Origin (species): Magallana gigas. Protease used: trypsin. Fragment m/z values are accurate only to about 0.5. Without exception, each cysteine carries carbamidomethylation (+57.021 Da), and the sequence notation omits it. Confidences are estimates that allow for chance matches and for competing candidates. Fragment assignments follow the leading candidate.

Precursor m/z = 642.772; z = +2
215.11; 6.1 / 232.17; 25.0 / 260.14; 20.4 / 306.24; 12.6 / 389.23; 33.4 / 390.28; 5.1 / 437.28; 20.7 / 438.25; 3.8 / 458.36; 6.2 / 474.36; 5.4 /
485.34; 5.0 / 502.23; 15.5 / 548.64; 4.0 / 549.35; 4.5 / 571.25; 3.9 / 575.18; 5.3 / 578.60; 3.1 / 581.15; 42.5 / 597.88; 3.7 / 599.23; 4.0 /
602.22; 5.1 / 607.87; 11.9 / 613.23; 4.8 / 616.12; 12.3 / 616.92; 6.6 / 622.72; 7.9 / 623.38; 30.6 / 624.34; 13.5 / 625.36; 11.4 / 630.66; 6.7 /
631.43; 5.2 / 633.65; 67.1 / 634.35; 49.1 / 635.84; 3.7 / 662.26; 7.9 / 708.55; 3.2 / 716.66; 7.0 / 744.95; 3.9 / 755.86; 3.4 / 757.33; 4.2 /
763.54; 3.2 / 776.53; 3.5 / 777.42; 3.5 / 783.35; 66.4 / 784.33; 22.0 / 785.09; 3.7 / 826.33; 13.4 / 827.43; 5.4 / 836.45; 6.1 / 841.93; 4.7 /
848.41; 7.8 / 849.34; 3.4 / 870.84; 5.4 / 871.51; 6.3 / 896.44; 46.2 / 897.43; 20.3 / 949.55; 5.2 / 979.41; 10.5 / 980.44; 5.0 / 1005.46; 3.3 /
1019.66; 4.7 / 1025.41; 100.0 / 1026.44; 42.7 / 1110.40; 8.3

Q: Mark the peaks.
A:
m/z 232.17: a2
m/z 260.14: b2
m/z 306.24: y2
m/z 389.23: b3
m/z 390.28: b3 iso1
m/z 437.28: y3
m/z 438.25: y3 iso1
m/z 502.23: b4
m/z 623.38: y4
m/z 624.34: y4 iso1
m/z 633.65: parent-H2O 2+
m/z 662.26: b5
m/z 783.35: y5
m/z 784.33: y5 iso1
m/z 848.41: b6
m/z 849.34: b6 iso1
m/z 896.44: y6
m/z 897.43: y6 iso1
m/z 979.41: b7
m/z 980.44: b7 iso1
m/z 1025.41: y7
m/z 1026.44: y7 iso1
m/z 1110.40: b8

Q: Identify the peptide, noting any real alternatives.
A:
1) CVELCWMMR [high]